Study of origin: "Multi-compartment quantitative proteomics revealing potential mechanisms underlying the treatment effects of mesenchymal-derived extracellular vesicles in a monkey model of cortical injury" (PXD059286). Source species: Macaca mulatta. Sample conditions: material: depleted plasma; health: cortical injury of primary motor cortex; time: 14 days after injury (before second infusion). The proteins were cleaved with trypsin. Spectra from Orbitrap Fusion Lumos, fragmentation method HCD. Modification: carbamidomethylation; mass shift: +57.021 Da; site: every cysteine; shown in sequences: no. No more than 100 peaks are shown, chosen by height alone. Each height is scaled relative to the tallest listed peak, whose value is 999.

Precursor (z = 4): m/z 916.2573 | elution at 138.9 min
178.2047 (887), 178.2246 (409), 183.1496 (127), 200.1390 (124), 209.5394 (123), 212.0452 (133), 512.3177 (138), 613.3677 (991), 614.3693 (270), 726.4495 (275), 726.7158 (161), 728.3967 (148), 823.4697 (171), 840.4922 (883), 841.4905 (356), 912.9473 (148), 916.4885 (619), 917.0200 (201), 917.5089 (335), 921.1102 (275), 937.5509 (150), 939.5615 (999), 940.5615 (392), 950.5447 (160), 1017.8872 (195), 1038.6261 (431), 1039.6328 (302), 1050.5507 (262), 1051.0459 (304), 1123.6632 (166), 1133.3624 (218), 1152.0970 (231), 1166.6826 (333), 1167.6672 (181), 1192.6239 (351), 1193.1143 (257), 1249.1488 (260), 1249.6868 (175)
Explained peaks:
y5: 613.3677
y6 +L: 726.4495
y7 +N: 840.4922
y8 +V: 939.5615
y9 +V: 1038.6261
y10 +Q: 1166.6826
b19++: 1050.5507
y7-NH3: 823.4697
y5 isotope: 614.3693
y7 isotope: 841.4905
y8 isotope: 940.5615
y9 isotope: 1039.6328
b19++ isotope: 1051.0459
What it could be:
* VTGWGNLKETWTTNVGKVQPSVLQVVNLPIVER, probability 0.60